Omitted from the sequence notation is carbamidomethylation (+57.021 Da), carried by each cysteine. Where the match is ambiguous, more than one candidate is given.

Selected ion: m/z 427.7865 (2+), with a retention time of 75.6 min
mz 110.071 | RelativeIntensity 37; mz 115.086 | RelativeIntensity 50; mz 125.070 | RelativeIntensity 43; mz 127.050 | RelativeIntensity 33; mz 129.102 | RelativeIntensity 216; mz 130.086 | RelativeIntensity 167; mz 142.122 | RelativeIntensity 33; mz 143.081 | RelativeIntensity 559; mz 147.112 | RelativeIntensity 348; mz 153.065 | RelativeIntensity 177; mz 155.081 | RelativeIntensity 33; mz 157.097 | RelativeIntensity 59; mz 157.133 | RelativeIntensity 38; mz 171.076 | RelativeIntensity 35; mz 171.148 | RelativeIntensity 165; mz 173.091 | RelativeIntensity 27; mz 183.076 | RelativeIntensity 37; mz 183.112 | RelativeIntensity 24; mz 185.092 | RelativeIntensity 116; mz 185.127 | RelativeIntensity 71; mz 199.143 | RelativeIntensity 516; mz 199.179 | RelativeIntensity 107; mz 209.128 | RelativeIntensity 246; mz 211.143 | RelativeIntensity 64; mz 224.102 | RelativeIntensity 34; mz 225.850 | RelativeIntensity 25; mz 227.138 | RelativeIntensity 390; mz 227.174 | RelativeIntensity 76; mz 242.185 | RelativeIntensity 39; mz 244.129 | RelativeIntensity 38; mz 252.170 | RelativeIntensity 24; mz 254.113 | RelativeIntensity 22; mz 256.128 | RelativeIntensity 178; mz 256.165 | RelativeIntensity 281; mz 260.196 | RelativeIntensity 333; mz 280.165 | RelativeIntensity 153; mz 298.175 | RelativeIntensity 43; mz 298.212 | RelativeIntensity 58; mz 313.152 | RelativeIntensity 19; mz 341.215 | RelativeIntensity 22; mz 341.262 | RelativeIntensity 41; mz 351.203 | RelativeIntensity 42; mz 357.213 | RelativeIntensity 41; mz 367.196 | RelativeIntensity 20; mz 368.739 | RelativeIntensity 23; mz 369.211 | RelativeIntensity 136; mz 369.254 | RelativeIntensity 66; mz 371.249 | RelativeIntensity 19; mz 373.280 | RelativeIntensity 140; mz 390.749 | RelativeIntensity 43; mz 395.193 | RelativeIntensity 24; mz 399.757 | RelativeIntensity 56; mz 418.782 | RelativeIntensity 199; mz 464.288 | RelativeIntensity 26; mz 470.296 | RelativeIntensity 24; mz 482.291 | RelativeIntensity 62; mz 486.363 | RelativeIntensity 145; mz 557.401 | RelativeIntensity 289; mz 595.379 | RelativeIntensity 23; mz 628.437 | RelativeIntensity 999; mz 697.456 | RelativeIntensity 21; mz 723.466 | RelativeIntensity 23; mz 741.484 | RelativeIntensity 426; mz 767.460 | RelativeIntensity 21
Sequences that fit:
1) GTPILILK | fairly confident, 95%
Modified residues: none | Chemical formula: C41H75N9O10 | Precursor error: -6.1 ppm | Bonds covered: 5 of 7 | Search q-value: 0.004 | Protein: BPI fold-containing family B member 3 (BPIFB3, P59826) | Location: 151-158 | Species: Homo sapiens | Precursor neutral mass: 853.558 Da
Peaks accounted for: 147.112 = y1, 260.196 = y2, 373.280 = y3, 486.363 = y4, 256.128 = b3, 369.211 = b4, 482.291 = b5, 595.379 = b6, 129.102 = y1-H2O, 130.086 = y1-NH3, 242.185 = y2-H2O, 351.203 = b4-H2O, 464.288 = b5-H2O, 341.215 = a4, 418.782 = precursor-H2O(2+)

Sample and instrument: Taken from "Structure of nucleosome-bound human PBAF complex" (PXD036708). Species sampled: Homo sapiens. Enzymatic digestion was performed using trypsin. Instrument: Q Exactive, HCD.